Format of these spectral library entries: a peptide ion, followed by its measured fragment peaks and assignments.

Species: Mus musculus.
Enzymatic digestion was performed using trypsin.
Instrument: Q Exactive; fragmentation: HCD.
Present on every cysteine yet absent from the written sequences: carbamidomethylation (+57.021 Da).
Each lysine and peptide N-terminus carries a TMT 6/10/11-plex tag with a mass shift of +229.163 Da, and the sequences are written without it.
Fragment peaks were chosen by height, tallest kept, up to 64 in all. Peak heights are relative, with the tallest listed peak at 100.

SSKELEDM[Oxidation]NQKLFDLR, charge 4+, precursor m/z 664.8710
102.0555	3	immonium E
110.0717	4	?
112.0873	2	immonium R-NH3
115.0869	3	?
116.0711	3	?
120.0811	12	immonium F
124.0872	2	?
147.1128	3	?
156.1131	4	?
158.0924	6	y1-NH3
173.1496	2	?
175.1190	25	y1
176.1598	2	?
186.1532	2	?
188.1597	2	?
230.1702	23	tag ion
244.1655	4	?
253.1657	2	?
271.1764	9	y2-NH3
288.2030	100	y2
317.2017	2	b1
376.2752	2	?
381.2513	2	b3++
431.7744	4	?
445.7711	12	b4++
488.3159	2	?
502.3138	5	b5++
530.3062	3	?
537.8277	2	?
541.3327	3	?
566.8357	7	b6++
575.8449	2	?
584.8491	3	?
588.3559	3	?
610.3479	3	?
623.8469	2	?
624.3479	22	b7++
631.3595	2	?
631.6122	2	?
634.7000	3	?
644.0319	5	?
645.3305	2	?
648.8691	11	parent-CH4SO++++
649.1215	13	parent-CH4SO++++ isotope
670.4020	2	?
673.3940	3	?
673.8953	3	?
681.7274	3	?
731.4095	2	?
734.4265	2	?
734.9239	3	?
763.4185	4	?
768.7562	2	?
769.0927	18	?
788.4365	2	?
807.1129	2	?
812.4545	2	?
812.7856	4	?
887.4816	2	?
1058.5764	5	?
1067.5704	2	?
1074.5717	4	?
1075.5760	6	?
1092.5748	2	?
Certainty: high, 99%